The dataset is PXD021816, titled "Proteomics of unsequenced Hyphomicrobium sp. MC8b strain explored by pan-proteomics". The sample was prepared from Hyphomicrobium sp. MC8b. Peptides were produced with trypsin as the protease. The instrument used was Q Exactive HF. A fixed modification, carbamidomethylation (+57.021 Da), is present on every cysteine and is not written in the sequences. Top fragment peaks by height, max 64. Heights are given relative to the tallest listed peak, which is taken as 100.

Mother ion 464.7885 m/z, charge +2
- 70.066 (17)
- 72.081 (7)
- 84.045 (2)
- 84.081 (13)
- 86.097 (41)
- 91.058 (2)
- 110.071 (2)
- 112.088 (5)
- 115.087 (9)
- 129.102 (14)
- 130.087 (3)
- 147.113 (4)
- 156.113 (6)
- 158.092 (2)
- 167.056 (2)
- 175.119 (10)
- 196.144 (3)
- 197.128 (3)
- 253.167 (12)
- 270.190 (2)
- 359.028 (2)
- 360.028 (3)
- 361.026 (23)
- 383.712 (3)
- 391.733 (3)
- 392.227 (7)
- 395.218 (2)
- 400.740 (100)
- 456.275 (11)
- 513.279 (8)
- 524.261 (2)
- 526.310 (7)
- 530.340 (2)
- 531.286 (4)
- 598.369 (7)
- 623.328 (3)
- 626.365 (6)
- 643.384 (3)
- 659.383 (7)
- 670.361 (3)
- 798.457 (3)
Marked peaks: 147.11 -> y1 | 530.34 -> y4 | 659.38 -> y5 | 270.19 -> b2 | 513.28 -> b4 | 626.37 -> b5 | 391.73 -> b6^2 | 129.10 -> y1-H2O | 130.09 -> y1-NH3 | 798.46 -> y6-NH3 | 253.17 -> b2-NH3 | 598.37 -> a5 | 456.28 -> prec-NH3^2 | 84.05 -> imm(E-H2O) | 84.08 -> imm(K-NH3) | 86.10 -> imm(L/I) | 112.09 -> imm(R-NH3)
Sequence: IRENLRK (98%)
Elemental formula: C39H73N15O11
Error: +1.1 ppm
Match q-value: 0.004
Precursor neutral mass: 927.562 Da